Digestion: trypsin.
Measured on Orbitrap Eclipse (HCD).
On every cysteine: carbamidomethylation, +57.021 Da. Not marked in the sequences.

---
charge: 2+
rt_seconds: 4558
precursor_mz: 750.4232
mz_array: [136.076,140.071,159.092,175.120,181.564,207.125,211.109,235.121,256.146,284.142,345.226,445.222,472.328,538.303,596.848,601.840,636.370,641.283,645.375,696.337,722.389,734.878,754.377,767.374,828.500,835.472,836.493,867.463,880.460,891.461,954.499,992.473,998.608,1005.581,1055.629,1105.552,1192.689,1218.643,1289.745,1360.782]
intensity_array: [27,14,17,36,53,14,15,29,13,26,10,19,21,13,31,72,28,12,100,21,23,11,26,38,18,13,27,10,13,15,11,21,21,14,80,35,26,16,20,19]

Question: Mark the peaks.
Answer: 175.12 [y1], 472.33 [y4], 828.50 [y7], 998.61 [y9], 1055.63 [y10], 1192.69 [y11], 596.85 [y11²⁺], 1289.75 [y12], 645.38 [y12²⁺], 1360.78 [y13], 140.07 [b1], 211.11 [b2], 445.22 [b4], 636.37 [y12-H2O²⁺], 207.13 [internal-PH-CO], 235.12 [internal-PH]

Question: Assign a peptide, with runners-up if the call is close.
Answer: {"(ac)-PAPHGGILQDLIAR": "99%"}

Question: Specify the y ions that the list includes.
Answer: y1, y4, y7, y9, y10, y11, y12 and y13.

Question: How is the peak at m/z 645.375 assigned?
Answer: m/z: 645.375 | Ion: y12²⁺ | Description: the last 12 residues (PHGGILQDLIAR), charge 2+

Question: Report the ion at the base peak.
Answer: The m/z 645.375 peak is y12²⁺, meaning the last 12 residues (PHGGILQDLIAR), charge 2+.